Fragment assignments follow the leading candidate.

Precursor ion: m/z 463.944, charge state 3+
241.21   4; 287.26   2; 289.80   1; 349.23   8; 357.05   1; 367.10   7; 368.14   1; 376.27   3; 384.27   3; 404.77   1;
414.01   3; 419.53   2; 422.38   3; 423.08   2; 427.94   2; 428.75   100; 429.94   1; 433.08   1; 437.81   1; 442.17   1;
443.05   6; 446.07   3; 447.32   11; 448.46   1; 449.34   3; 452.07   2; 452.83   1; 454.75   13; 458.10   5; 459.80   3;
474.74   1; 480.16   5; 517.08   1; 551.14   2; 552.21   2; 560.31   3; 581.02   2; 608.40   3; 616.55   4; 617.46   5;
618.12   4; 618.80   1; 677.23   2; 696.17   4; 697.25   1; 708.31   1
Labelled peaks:
y5: 616.55
b2 +[TMT6plex]-GP: 384.27
b10 2+: 608.40
Proposed sequence: [TMT6plex]-GPPPVPRPTSR, strong
Matched intensity: 4% | Backbone bonds with an ion: 3 of 10 | Precursor neutral mass: 1388.810 Da

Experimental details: This one is from Mus musculus. Proteolytic enzyme: trypsin. Fragmentation was carried out by CID. Fragments were measured at unit resolution, so match them within 0.5 m/z.